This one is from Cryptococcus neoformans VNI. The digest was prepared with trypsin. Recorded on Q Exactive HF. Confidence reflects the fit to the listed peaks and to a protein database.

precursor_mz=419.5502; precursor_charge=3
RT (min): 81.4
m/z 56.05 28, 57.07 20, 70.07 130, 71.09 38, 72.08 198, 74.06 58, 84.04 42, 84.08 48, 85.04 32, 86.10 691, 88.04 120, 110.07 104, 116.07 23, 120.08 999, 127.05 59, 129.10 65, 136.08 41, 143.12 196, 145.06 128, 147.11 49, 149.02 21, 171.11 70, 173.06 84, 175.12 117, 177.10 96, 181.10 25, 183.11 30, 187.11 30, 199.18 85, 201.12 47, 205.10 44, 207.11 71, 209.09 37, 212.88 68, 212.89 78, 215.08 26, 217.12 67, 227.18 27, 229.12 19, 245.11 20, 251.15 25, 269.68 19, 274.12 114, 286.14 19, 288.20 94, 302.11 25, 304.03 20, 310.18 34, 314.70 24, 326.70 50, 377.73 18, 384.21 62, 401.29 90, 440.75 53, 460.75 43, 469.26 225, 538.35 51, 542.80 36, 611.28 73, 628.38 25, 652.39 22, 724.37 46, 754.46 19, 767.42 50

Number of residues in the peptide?
11 residues.

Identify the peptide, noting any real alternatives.
1. DGFGLDNHLLR (confidence 99%)

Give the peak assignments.
m/z 86.10: immonium L/I
m/z 88.04: a(1)
m/z 110.07: immonium H
m/z 120.08: immonium F
m/z 143.12: GL-28 internal
m/z 145.06: a(2)
m/z 171.11: GL internal
m/z 173.06: b(2)
m/z 175.12: y(1)
m/z 177.10: GF-28 internal
m/z 199.18: LL-28 internal
m/z 201.12: LD-28 internal
m/z 205.10: GF internal
m/z 227.18: LL internal
m/z 229.12: LD internal
m/z 251.15: HL internal
m/z 269.68: y(4)^2+
m/z 286.14: GLD internal
m/z 288.20: y(2)
m/z 302.11: b(3)-18
m/z 326.70: y(5)^2+
m/z 384.21: y(6)^2+
m/z 401.29: y(3)
m/z 440.75: y(7)^2+
m/z 460.75: y(8)-17^2+
m/z 469.26: y(8)^2+
m/z 538.35: y(4)
m/z 542.80: y(9)^2+
m/z 652.39: y(5)
m/z 767.42: y(6)

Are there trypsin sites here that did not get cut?
None.